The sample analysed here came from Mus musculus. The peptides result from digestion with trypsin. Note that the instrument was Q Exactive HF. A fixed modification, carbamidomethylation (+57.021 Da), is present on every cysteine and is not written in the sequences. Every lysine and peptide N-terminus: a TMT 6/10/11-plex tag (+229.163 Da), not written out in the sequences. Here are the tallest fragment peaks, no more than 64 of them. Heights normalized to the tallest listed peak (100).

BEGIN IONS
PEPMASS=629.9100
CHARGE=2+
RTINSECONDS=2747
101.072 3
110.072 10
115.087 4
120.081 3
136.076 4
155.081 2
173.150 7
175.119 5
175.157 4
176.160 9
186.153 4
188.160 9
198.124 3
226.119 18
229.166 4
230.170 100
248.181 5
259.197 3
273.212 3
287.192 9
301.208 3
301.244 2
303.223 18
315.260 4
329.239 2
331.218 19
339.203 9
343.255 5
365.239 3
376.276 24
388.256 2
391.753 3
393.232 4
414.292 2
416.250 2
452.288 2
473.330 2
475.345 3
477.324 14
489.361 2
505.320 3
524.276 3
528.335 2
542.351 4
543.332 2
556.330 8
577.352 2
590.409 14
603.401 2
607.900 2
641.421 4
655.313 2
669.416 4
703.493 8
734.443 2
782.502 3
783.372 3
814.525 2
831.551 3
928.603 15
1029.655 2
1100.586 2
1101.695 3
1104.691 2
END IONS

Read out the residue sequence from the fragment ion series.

The precursor m/z of 629.9100 at charge 2+ translates to a neutral mass of 1257.805 Da.

The y-ion series, read from the C-terminus, with a start of 19.018 (water plus a proton):
y1 376.276: +357.258 = K(+229.16)
y2 477.324: +101.048 = T
y3 590.409: +113.085 = L/I
y4 703.493: +113.084 = L/I
y5 831.551: +128.058 = Q
y6 928.603: +97.052 = P
MH+ minus the last y ion: 330.21 = T with the terminal +229.16

Reading the b ions from the N-terminus, with a proton (1.007) as the start:
b1 331.218: +330.211 = T with the terminal +229.16
b3 556.330: +225.112 = possibly P + Q (order not shown)
b4 669.416: +113.086 = L/I
b5 782.502: +113.086 = L/I
Whole peptide (MH+, less water) minus the last b ion: 458.30 = possibly K(+229.16) + T (order not shown)

The peptide assignment is TPQILTK, for which the calculated mass is 1257.806 Da. The mass differences alone cannot distinguish L from I.

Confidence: 0.99
Fragment annotation: 376.28 y(1), 477.32 y(2), 590.41 y(3), 703.49 y(4), 831.55 y(5), 928.60 y(6), 331.22 b(1), 556.33 b(3), 669.42 b(4), 782.50 b(5), 814.53 y(5)-NH3, 303.22 a(1), 528.34 a(3), 641.42 a(4), 339.20 int(PQI), 452.29 int(PQIL), 101.07 immonium Q, 230.17 cleaved tag